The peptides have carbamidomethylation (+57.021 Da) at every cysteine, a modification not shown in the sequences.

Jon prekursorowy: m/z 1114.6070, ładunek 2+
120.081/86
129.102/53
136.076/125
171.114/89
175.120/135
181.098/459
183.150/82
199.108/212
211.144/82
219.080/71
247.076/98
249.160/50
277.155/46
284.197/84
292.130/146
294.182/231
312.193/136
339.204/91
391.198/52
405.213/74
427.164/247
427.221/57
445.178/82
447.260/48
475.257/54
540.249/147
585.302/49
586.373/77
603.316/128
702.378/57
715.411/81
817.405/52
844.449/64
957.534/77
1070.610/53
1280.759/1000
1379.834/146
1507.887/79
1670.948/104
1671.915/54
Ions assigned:
175.120,y1 +R
586.373,y5
715.411,y6 +E
844.449,y7 +E
957.534,y8 +L
1070.610,y9 +L
1280.759,y11 +PL
1379.834,y12 +V
1507.887,y13 +Q
1670.948,y14 +Y
247.076,b2 +DM
445.178,b4 +PT
427.164,b4-H2O
540.249,b5-H2O
219.080,a2
171.114,internal-GL
181.098,internal-PT-H2O
183.150,internal-PL-CO
199.108,internal-PT
211.144,internal-PL
249.160,internal-IY-CO
277.155,internal-IY
284.197,internal-GLL
292.130,internal-YQ
294.182,internal-PTI-H2O
312.193,internal-PTI
391.198,internal-YQV
405.213,internal-IYQ
475.257,internal-PTIY
603.316,internal-PTIYQ
136.076,immonium Y
Best candidate: DMPTIYQVPLLLEEQGLLR
Chance of being right: 99%
Alternative assignments: none close
Monoisotopic mass: 2227.1922 Da
Matched intensity: 89%
Protein: CTP synthase (pyr-7, Q7RZV2)
Species: Neurospora crassa
Observed mass: 2227.199 Da

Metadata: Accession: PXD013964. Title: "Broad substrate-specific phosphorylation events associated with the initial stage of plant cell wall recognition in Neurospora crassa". Biological source: Neurospora crassa. Conditions of this sample: strain: FGSC 2489; genotype: wild type; medium: Vogel's salts, pre-grown on 2% sucrose; treatment: D-galacturonic acid + L-rhamnose; dose: 1 mM each; time: 2 minute. Cleavage enzyme: trypsin. The mass spectrometer used for acquisition was Q Exactive.